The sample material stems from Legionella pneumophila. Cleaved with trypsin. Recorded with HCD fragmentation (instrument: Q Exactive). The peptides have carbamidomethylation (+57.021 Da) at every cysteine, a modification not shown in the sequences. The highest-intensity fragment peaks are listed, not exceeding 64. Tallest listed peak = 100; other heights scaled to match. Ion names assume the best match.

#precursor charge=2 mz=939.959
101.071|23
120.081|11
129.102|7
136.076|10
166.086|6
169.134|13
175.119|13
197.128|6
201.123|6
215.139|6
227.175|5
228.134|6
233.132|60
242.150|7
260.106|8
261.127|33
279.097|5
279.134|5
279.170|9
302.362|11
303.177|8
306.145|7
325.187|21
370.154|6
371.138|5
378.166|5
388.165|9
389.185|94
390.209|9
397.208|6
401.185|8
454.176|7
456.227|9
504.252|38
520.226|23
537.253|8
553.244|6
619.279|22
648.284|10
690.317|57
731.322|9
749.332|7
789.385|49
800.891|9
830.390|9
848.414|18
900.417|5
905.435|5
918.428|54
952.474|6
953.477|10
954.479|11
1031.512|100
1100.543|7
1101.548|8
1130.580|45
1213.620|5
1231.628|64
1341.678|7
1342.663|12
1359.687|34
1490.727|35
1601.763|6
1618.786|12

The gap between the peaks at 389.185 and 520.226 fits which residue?
Observed difference: 131.041. Matching residue: methionine (M). Residue mass: 131.040.

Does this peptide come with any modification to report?
Yes (oxidation on M1).

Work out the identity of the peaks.
175.119 y1
303.177 y3
390.209 y4
504.252 y5
619.279 y6
690.317 y7
789.385 y8
918.428 y9
1031.512 y10
1130.580 y11
1231.628 y12
1359.687 y13
1490.727 y14
1618.786 y15
261.127 b2
389.185 b3
520.226 b4
648.284 b5
749.332 b6
900.417 y9-18
1213.620 y12-18
1341.678 y13-18
1342.663 y13-17
1601.763 y15-17
800.891 y15-18^2
197.128 b2-64
325.187 b3-64
456.227 b4-64
731.322 b6-18
830.390 b7-18
233.132 a2
201.123 internal-TV
242.150 internal-IQ
260.106 internal-QM
388.165 internal-QMQ
101.071 immonium Q

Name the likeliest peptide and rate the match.
#1 M[+15.9949]IQMQTVLEVADNSGAR, 99%